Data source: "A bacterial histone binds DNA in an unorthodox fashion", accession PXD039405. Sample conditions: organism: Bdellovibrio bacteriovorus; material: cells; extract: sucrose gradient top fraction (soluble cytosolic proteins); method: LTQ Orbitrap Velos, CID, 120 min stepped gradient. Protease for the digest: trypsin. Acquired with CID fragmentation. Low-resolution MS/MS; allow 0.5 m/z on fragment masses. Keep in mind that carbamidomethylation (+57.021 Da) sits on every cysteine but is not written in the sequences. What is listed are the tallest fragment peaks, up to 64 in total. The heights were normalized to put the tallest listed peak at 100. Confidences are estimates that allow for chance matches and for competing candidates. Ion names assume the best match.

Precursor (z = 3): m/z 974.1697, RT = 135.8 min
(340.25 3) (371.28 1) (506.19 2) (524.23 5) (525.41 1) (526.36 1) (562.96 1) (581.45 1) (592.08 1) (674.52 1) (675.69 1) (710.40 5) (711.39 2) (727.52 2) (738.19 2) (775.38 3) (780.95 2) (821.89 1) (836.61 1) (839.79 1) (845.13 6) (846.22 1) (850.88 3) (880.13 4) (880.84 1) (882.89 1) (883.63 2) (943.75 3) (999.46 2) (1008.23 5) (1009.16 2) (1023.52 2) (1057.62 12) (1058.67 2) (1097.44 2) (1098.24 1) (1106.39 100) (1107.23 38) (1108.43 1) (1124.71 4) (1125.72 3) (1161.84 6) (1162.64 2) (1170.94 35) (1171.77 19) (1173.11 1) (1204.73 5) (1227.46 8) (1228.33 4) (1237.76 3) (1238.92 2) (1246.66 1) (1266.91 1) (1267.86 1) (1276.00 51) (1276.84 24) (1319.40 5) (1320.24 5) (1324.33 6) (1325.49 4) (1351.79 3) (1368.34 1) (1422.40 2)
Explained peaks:
m/z 775.38: y8
m/z 1023.52: y10
m/z 1124.71: y11
m/z 1237.76: y12
m/z 943.75: y18^2
m/z 1008.23: y19^2
m/z 1057.62: y20^2
m/z 1106.39: y21^2
m/z 1170.94: y22^2
m/z 780.95: y22^3
m/z 1227.46: y23^2
m/z 1276.00: y24^2
m/z 1319.40: y25^2
m/z 880.13: y25^3
m/z 710.40: b7
m/z 1161.84: y22-H2O^2
m/z 711.39: b7 13C
m/z 1125.72: y11 13C
m/z 1238.92: y12 13C
Best candidate: ADPSPIEPVESEFTALITFTTGSTGKPK (confidence 0.99)
Mods: none; Elemental formula: C131H206N30O45; Precursor error: +4.1 ppm; Taxon: Bdellovibrio bacteriovorus; Order taken from the database: A1-P3, S11-L16, F19-T20, T21-K28